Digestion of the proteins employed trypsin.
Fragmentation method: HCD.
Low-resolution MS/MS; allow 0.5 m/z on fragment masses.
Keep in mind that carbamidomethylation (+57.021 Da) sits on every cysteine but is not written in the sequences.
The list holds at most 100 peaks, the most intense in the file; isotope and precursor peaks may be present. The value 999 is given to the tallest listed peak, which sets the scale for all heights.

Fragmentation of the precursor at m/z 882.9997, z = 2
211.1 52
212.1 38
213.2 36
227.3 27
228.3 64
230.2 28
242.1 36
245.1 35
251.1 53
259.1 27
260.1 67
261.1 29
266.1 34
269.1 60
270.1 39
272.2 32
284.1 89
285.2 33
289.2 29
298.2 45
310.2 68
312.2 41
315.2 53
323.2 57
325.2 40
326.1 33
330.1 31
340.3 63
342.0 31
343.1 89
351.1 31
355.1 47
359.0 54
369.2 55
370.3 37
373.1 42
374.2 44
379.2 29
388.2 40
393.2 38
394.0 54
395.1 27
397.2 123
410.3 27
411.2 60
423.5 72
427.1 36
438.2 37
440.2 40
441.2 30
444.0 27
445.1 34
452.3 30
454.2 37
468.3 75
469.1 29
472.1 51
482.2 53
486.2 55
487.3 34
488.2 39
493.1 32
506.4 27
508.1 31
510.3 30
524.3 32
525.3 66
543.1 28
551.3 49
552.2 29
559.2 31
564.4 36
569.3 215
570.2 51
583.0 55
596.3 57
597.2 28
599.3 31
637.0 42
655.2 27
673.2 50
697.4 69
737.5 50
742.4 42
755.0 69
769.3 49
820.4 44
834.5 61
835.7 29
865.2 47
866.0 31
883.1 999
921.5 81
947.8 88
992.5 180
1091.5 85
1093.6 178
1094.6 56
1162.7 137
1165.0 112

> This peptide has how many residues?
The peptide has 15 residues.

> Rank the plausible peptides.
{"INDEEAPLWKPVLIK": "very high"}

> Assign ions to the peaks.
mz,ion
211.1,b_2-NH3
260.1,y_2
325.2,b_3-H2O
343.1,b_3
373.1,y_3
472.1,b_4
569.3,y_5
570.2,y_5+i
655.2,b_6-NH3
697.4,y_6
769.3,b_7
1093.6,y_9
1094.6,y_9+i

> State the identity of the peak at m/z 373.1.
The ion at m/z 373.1 is y_3, corresponding to the last 3 residues (LIK), charge 1+.

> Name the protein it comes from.
5-oxoprolinase subunit C (pxpC, Q7WY77), residues 82 to 96.